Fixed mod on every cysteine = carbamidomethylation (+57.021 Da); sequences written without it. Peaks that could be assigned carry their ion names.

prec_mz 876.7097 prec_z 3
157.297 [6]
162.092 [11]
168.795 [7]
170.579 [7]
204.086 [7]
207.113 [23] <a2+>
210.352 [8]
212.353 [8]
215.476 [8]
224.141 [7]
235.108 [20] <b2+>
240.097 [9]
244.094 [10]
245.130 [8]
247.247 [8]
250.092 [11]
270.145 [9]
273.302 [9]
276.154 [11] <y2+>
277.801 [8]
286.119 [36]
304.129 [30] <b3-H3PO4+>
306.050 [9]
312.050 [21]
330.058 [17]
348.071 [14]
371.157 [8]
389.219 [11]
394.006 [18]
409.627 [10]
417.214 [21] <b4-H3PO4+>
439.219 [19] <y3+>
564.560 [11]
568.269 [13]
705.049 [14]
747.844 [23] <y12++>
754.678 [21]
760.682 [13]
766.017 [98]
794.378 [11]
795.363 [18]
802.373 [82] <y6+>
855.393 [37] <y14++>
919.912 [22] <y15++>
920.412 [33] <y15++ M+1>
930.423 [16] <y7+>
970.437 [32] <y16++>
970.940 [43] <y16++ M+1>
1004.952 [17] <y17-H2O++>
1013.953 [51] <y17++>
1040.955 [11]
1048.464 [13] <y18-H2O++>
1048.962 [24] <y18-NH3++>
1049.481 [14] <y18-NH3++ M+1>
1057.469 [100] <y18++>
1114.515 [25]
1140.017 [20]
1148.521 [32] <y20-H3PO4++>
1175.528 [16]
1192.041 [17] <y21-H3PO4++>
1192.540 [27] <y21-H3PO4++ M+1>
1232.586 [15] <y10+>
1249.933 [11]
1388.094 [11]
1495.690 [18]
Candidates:
#1 FSS(+79.97)LSSTESQFDSSKQPHEYEK, probability 70%
#2 FSSLSS(+79.97)TESQFDSSKQPHEYEK, probability 15%
#3 FSSLS(+79.97)STESQFDSSKQPHEYEK, probability 10%
The fragments leave the site open.

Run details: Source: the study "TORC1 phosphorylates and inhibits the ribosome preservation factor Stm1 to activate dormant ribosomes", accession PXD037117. The study covers Saccharomyces cerevisiae and Homo sapiens. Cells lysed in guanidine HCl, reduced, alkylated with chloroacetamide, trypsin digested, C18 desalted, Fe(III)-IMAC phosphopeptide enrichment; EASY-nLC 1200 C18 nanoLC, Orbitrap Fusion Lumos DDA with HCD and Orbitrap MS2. Recorded for this sample: extract: phosphopeptides (Fe(III)-IMAC enrichment). The instrument was Orbitrap Fusion Lumos.